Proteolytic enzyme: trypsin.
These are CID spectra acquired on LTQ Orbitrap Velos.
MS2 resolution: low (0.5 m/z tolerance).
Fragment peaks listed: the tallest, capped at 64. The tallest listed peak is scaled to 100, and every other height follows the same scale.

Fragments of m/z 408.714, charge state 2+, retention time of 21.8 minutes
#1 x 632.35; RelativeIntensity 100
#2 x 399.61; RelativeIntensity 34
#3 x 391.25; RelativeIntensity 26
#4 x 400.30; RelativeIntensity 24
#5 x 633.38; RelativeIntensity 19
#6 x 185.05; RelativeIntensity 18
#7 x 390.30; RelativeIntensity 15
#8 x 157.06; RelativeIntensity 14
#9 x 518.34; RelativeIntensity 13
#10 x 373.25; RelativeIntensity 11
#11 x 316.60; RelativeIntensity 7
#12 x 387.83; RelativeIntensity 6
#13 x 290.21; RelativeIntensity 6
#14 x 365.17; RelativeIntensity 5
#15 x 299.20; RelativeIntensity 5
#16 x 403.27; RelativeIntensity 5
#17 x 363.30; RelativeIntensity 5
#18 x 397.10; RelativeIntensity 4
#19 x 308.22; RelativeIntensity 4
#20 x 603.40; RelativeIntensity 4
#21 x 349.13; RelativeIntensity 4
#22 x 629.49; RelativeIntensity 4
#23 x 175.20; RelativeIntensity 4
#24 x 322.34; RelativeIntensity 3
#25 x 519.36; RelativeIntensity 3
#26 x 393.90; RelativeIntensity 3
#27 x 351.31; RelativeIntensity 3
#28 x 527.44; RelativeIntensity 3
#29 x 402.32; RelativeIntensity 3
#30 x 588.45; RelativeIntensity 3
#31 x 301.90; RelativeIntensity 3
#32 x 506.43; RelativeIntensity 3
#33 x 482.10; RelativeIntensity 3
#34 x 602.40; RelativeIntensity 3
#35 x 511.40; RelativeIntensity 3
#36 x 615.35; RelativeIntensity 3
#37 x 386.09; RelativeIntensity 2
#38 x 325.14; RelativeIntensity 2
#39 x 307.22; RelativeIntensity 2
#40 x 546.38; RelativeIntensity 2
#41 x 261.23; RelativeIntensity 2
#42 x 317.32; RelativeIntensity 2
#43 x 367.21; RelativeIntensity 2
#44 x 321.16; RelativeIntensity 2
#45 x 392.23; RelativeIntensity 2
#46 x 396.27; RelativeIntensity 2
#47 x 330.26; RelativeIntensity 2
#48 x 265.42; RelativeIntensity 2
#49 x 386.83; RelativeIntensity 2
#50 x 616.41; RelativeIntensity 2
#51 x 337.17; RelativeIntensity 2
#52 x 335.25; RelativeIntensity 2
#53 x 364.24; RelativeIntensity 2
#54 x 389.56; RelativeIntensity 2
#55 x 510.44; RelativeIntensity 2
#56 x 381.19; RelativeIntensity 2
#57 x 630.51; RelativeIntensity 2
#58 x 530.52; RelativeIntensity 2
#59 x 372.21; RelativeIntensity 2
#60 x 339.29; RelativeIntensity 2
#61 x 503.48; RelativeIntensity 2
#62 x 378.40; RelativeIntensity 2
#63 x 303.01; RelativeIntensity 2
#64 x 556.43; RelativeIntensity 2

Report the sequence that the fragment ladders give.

Neutral mass 815.413 Da (precursor m/z 408.714, 2+).

y series, read from the C-terminus, beginning at water plus a proton (19.018):
y1 175.20: +156.18 = R
y2 290.21: +115.01 = D
y3 403.27: +113.06 = L/I
y4 518.34: +115.07 = D
y5 632.35: +114.01 = N
Difference between MH+ and the last y ion: 184.07 = possibly A + L/I, or P + S

For the b series, read from the N-terminus and start from a proton (1.007):
b2 185.05: +184.04 = possibly A + L/I, or P + S
b3 299.20: +114.15 = N

Combined: [gap 184.04]NDLDR. These steps give only the mass of each gap. Read L as L or I.

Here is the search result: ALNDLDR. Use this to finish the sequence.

The gap of 184.04 is AL, calculated 184.121.
Total: 815.414 Da calculated, 815.413 Da from the precursor.

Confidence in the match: almost certain
Peak assignments:
157.06  y1-H2O or a2
175.20  y1
185.05  b2
290.21  y2
299.20  b3
373.25  y6++
396.27  b4-H2O
399.61  prec-H2O++
403.27  y3
518.34  y4
519.36  y4 isotope
615.35  y5-NH3
632.35  y5
633.38  y5 isotope